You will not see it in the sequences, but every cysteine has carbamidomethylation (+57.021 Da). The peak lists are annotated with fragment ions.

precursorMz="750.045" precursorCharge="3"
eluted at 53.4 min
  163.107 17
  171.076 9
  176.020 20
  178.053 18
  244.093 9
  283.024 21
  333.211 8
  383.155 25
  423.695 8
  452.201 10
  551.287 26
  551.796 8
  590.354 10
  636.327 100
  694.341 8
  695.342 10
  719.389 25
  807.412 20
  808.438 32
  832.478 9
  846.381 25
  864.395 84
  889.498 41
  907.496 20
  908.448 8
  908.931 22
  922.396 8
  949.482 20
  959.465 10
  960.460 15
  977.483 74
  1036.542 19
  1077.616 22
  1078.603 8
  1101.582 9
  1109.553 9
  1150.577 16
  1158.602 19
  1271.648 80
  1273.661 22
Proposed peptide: none found
Neutral mass: 2247.113 Da

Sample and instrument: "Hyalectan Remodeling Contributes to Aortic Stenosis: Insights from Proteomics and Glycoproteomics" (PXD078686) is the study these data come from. Sample: Homo sapiens. Sample conditions: material: aortic valve leaflet; extract: 4 M guanidine hydrochloride extract (core matrisome), deglycosylated. Proteins were subjected to digestion with trypsin. Spectra were recorded on Q Exactive HF using HCD fragmentation.